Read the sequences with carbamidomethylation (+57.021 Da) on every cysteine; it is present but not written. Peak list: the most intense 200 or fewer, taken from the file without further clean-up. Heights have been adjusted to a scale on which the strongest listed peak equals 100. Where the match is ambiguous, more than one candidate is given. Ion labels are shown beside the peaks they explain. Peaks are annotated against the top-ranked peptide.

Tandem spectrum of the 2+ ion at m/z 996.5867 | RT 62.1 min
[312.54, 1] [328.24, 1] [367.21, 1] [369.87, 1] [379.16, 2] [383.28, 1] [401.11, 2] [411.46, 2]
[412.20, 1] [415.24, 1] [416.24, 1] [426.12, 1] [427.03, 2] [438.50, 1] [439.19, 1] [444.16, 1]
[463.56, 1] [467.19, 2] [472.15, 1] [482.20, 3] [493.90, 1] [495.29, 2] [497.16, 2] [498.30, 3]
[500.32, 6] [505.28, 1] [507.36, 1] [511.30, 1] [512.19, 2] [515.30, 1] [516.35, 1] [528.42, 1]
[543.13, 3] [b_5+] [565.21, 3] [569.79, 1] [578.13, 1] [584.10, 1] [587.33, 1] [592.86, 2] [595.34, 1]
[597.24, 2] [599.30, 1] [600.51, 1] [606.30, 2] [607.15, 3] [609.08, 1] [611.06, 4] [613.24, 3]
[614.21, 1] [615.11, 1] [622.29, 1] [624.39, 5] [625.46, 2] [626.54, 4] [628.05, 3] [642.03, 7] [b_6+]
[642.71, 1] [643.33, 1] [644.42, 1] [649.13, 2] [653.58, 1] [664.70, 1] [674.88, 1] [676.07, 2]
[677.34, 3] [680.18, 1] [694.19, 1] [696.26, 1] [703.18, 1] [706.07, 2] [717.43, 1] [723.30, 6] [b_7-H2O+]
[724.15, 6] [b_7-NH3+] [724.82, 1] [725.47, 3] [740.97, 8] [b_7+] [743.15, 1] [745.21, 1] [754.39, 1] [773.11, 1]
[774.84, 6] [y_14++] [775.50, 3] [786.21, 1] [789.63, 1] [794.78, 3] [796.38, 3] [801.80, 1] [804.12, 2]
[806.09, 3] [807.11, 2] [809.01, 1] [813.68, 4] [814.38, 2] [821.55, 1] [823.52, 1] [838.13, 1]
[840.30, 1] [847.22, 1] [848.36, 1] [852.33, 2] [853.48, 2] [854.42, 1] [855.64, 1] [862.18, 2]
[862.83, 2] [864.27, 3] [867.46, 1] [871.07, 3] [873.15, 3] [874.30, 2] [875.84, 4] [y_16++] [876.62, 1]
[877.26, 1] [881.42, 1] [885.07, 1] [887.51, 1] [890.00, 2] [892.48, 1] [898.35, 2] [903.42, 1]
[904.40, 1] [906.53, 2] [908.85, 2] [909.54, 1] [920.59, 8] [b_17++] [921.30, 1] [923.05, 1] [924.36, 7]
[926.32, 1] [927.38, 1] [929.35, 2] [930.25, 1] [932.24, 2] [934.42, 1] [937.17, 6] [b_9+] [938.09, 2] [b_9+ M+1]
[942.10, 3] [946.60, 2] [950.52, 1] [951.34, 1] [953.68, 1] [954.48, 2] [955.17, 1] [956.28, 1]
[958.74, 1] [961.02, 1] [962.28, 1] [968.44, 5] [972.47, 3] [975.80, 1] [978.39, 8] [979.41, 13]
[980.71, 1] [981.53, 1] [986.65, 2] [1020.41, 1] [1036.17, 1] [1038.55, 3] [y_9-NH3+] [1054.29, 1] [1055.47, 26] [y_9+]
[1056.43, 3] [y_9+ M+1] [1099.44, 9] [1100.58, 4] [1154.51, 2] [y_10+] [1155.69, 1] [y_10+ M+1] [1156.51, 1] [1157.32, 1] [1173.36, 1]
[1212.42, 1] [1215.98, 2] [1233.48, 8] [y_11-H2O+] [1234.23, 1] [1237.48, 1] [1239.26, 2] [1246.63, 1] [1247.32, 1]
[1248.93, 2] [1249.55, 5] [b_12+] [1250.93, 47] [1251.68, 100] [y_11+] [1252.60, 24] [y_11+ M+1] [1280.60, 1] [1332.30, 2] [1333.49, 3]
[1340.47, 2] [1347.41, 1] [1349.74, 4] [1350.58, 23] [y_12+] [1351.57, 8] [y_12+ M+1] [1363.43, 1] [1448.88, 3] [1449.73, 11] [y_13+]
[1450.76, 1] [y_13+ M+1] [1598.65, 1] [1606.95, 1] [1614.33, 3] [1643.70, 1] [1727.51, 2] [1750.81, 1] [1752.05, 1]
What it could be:
- LQSDVVVPVPQSHQVLIK(+6.02) - high
Modified residues: a heavy SILAC label on K18; Molecular formula: C84[13C]6H152N24O26; Mass error: +3.9 ppm; Intensity explained: 43%; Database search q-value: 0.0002; Protein match: Quinone oxidoreductase (Cryz, P47199); Residues: 24-41

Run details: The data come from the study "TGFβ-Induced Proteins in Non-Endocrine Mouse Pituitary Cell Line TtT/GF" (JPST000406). The material is from Mus musculus. Protein digestion was performed with trypsin. The data come from LTQ Orbitrap. Fragments were measured at unit resolution, so match them within 0.5 m/z.